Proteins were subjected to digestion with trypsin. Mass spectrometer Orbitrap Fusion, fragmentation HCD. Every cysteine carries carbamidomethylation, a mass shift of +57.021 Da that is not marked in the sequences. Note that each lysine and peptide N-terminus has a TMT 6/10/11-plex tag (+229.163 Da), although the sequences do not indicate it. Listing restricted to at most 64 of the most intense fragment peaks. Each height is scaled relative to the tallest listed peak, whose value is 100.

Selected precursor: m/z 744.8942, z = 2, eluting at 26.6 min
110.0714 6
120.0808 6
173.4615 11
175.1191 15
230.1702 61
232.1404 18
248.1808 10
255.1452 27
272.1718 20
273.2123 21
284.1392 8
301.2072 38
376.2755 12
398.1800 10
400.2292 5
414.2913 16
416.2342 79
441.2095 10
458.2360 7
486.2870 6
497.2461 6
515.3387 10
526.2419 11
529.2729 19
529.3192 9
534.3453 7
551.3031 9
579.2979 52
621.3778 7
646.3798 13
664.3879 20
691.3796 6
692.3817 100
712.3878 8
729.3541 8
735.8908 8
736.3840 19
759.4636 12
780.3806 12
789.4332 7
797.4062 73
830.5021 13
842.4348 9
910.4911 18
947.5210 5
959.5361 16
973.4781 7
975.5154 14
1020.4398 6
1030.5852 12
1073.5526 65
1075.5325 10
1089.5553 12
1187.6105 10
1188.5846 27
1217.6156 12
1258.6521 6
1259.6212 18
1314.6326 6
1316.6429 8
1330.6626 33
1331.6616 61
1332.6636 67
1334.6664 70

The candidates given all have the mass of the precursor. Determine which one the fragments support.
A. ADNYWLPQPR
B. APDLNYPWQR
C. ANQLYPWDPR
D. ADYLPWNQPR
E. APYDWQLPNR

D. A count of matched b and y ions gives 9 for A, 3 for B, 5 for C, 15 for D and 3 for E.

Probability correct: 99%
Assignments: 692.3817 b4, 416.2342 b2, 797.4062 y6, 1073.5526 y8, 230.1702 intact tag, 579.2979 b3, 301.2072 b1, 255.1452 y2-NH3, 1188.5846 y9, 273.2123 a1, 272.1718 y2, 664.3879 a4, 736.3840 precursor-NH3 2+, 910.4911 y7, 175.1191 y1, 975.5154 b6, 1089.5553 b7, 780.3806 y6-NH3, 1217.6156 b8, 526.2419 internal PWNQ, 398.1800 internal PWN, 551.3031 a3, 735.8908 precursor-H2O 2+, 284.1392 internal PW, 789.4332 b5, 497.2461 y4-NH3, 947.5210 a6, 400.2292 y3